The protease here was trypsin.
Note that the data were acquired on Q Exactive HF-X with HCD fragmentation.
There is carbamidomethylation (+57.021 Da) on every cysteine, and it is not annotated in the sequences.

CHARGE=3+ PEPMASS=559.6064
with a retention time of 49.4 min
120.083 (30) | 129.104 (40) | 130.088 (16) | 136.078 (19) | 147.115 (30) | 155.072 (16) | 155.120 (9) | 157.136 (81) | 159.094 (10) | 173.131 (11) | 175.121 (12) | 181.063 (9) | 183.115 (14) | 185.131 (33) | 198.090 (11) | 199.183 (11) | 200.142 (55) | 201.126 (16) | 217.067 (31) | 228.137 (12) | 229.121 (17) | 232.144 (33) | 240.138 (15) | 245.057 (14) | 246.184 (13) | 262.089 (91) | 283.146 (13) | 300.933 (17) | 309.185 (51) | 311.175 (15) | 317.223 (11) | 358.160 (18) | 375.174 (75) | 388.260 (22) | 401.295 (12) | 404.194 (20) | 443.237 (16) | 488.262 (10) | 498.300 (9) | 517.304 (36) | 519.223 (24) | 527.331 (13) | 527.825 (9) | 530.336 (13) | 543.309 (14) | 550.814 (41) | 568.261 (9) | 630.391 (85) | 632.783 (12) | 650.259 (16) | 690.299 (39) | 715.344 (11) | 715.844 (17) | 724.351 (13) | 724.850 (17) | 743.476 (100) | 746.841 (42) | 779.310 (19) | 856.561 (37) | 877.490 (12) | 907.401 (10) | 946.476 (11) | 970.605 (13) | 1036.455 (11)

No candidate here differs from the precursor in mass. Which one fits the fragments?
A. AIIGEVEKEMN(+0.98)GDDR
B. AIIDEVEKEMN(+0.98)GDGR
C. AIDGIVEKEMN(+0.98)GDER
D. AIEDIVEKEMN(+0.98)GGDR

B: AIIDEVEKEMN(+0.98)GDGR.

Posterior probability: 99%
Fragment assignments:
y1	175.121
y2	232.144
y4	404.194
y5	519.223
y6	650.259
y7	779.310
y8	907.401
y9	1036.455
y10²⁺	568.261
y11²⁺	632.783
y12²⁺	690.299
y13²⁺	746.841
b2	185.131
a2	157.136